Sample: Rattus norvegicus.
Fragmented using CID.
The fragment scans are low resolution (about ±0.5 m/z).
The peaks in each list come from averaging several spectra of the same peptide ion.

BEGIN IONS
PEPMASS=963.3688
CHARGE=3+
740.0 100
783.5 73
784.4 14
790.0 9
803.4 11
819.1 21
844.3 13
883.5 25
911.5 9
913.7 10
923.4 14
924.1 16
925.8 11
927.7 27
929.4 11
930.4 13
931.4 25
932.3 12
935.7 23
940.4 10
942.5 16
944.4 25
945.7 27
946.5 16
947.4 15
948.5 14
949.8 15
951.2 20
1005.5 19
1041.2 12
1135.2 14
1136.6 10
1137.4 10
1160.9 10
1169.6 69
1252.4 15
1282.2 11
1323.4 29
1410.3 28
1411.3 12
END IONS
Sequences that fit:
* TSC(cam)QDSEADEEASPVFDEQDDQDDR (0.90)
Formula: C112H166N32O56S
Monoisotopic mass: 2887.0846 Da
Protein match: Poly(ADP-ribose) glycohydrolase (Parg, Q9QYM2)
Order taken from the database: T1-E7, D9-E10, P14-V15, D17-R25
Annotation: 740.0 y12++, 783.5 y13++, 1169.6 b21-H2O++, 1323.4 b12, 1410.3 b13, 883.5 y15++, 819.1 y14++, 1005.5 y17++, 1252.4 b11, 1135.2 y9, 1411.3 b13 isotope, 1041.2 y18++, 1282.2 y10